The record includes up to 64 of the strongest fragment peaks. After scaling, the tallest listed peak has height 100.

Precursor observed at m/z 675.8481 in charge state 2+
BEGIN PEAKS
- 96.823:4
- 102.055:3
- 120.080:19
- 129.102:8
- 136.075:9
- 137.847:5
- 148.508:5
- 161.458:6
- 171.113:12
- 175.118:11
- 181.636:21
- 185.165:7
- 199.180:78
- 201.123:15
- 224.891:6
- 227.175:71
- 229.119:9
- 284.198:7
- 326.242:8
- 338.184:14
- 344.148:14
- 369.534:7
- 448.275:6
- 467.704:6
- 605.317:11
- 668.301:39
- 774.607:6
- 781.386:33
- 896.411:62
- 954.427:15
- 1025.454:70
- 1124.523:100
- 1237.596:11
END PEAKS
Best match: ILVEDISNEYR (prob. 99%)
Modified residues: none
Calculated monoisotopic mass: 1349.6827 Da
Neutral mass: 1349.682 Da
Stretches of unproven order: S7-E9
Assigned peaks: 1124.523 y9; 199.180 a2; 227.175 b2; 1025.454 y8; 896.411 y7; 668.301 y5; 781.386 y6; 201.123 IS internal; 338.184 y2; 344.148 VED internal; 1237.596 y10; 175.118 y1; 229.119 VE internal; 136.075 immonium Y; 326.242 b3; 102.055 immonium E

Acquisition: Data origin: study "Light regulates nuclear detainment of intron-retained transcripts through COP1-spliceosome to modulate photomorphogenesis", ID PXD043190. The biological source of the sample is Arabidopsis thaliana. Experimental condition: genotype: DCS1 overexpression (YFP tag); treatment: immunoprecipitation bait DCS1 (YFP tag). The digesting enzyme was trypsin. Instrument = Orbitrap Fusion; fragmentation = HCD.